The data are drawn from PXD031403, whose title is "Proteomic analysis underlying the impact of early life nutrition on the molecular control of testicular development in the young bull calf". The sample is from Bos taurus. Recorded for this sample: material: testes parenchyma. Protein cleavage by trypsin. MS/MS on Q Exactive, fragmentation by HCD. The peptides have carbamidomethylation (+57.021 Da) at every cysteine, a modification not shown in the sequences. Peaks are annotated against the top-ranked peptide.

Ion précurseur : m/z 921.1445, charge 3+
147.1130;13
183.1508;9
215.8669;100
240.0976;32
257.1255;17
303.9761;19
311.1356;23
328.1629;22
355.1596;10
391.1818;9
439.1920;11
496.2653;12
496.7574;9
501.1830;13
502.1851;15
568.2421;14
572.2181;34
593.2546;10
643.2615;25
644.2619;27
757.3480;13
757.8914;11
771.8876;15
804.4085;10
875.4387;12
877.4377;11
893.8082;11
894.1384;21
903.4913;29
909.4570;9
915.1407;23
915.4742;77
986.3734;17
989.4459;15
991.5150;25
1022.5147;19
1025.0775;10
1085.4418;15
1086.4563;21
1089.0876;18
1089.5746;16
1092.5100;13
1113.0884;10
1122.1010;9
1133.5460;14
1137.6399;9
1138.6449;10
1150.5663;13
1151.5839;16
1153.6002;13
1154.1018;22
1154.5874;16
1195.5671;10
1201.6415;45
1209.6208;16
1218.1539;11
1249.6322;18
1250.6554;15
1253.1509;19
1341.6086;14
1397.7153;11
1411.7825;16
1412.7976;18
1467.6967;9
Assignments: {"915.47": "p-NH3(3+)", "1201.64": "y11", "240.10": "b2-NH3", "903.49": "y17(2+)", "991.52": "y9", "915.14": "p-H2O(3+)", "311.14": "b3-NH3", "1154.10": "y21(2+) 13C", "328.16": "b3", "1253.15": "y23(2+)", "1089.09": "y20(2+)", "1412.80": "y13 13C", "1249.63": "b23-H2O(2+)", "257.13": "b2", "1411.78": "y13", "771.89": "b14-H2O(2+)", "568.24": "b5-NH3", "147.11": "y1", "1153.60": "y21(2+)", "496.27": "y9(2+)", "877.44": "y8-NH3", "439.19": "b4-NH3", "1195.57": "b11-H2O"}
Best hit: QQAQEEELGISHPIPLPSTAELM[Oxidation]VK
Certainty: fairly high, 90%
Molecular formula: C120H197N31O41S; Calculated monoisotopic mass: 2760.4004 Da; Protein: Doublesex and mab-3 related transcription factor 1 (DMRT1, C0LZJ1); Position in protein: 106-130; Measured neutral mass: 2760.412 Da